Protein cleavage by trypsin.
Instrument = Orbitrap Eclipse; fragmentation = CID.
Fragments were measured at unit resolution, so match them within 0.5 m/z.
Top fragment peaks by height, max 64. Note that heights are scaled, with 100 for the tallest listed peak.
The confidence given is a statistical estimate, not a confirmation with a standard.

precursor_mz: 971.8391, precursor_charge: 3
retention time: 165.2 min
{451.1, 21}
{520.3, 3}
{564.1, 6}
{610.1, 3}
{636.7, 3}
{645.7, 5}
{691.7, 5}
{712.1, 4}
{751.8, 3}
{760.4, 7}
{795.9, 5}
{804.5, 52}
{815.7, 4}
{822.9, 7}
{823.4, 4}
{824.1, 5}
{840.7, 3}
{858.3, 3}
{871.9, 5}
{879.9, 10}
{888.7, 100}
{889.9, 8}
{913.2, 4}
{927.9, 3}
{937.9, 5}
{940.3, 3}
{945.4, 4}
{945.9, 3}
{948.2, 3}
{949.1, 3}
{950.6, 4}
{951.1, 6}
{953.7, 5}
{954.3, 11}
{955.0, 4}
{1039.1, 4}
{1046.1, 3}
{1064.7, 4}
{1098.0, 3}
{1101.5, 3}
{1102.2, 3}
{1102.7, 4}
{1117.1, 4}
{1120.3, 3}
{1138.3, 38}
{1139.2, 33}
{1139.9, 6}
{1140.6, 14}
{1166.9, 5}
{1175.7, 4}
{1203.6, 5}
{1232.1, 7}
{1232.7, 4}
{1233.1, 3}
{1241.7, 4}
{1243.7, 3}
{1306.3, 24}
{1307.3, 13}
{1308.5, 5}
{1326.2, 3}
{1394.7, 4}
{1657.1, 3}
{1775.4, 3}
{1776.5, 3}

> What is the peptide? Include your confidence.
[TMTpro]-EFLETDVPAPQIEDANEM[Oxidation]LK[TMTpro]
How sure: high, 99%

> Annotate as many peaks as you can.
451.1,y1+
564.1,y2+
691.7,y9++
804.5,y11++
822.9,b12++
879.9,y13-NH3++ or y13-H2O++
888.7,y13++
937.9,y14++
954.3,y5+
1120.3,b7-H2O+
1138.3,b7+
1139.2,b7+ M+1
1140.6,y7+
1306.3,b9+
1307.3,b9+ M+1

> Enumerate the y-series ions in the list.
y1, y2, y5, y7, y9, y11, y13 and y14.

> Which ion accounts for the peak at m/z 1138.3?
That peak, m/z 1138.3, is b7+: the first 7 residues (EFLETDV), charge 1+.